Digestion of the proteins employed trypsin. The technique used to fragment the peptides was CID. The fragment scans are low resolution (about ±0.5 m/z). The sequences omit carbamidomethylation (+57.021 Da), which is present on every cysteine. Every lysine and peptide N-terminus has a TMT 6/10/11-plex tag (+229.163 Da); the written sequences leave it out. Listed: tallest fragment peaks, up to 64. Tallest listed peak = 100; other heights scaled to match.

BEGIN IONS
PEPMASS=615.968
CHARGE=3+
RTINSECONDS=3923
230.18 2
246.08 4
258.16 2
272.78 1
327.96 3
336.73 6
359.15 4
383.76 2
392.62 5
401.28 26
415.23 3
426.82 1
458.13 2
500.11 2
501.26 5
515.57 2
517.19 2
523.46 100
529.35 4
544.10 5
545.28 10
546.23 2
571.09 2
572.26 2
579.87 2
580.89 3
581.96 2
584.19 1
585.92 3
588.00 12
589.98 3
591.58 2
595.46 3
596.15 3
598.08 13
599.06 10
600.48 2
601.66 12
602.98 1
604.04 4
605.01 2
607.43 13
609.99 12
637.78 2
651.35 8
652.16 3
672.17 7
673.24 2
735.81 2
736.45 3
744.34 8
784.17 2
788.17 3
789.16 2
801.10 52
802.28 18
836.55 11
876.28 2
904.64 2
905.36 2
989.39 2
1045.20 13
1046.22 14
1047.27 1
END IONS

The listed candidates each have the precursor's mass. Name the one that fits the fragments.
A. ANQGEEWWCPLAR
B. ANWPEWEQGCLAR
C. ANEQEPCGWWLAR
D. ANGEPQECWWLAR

Result: C, ANEQEPCGWWLAR.

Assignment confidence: secure
Peak labels: 246.08 (y2+) | 359.15 (y3+) | 545.28 (y4+) | 788.17 (y6+) | 1045.20 (y8+) | 523.46 (y8++) | 588.00 (y9++) | 415.23 (b2+) | 544.10 (b3+) | 672.17 (b4+) | 401.28 (b5++) | 651.35 (b9++) | 744.34 (b10++) | 836.55 (b12++) | 784.17 (b5-NH3+) | 801.10 (b5+ or b11++) | 609.99 (precursor-H2O+++) | 546.23 (y4+ M+1) | 673.24 (b4+ M+1)